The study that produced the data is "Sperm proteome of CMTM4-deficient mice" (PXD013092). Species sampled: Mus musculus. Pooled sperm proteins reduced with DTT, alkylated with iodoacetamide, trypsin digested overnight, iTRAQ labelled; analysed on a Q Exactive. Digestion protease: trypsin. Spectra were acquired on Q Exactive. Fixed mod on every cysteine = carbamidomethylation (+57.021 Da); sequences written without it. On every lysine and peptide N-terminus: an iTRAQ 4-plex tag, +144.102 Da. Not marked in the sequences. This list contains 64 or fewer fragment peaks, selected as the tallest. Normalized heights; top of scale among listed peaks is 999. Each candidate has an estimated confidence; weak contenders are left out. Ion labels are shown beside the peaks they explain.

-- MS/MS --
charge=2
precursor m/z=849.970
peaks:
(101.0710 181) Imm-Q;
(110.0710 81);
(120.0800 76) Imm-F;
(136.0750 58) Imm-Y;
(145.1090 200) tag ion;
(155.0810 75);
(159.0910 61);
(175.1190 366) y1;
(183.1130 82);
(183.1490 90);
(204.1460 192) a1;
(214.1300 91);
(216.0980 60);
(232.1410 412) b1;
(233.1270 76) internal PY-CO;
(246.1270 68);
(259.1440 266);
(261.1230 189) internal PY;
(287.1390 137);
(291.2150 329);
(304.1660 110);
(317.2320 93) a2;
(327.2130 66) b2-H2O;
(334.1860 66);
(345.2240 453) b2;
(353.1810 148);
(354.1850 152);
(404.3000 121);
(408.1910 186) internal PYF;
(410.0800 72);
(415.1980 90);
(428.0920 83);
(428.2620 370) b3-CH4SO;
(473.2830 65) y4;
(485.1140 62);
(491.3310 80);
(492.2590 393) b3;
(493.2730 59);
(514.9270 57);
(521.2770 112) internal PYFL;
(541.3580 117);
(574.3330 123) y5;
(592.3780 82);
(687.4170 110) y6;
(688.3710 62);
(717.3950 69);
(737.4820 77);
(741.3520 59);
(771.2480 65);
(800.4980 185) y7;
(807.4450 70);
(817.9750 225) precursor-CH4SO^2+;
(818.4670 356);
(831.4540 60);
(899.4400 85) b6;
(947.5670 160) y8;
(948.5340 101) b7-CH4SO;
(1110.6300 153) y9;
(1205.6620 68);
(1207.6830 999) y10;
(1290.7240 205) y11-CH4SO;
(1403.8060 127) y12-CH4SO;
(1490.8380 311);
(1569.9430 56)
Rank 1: SLM(ox)PYFLLTQAVR
Conf.: very strong, 99%
Modified residues: oxidation on M3
Monoisotopic mass: 1697.9296 Da
Explained intensity: 61%
Cleavages seen: 10 of 12
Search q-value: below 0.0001
From protein: 26S proteasome non-ATPase regulatory subunit 3 (Psmd3, P14685)
Neutral mass: 1697.925 Da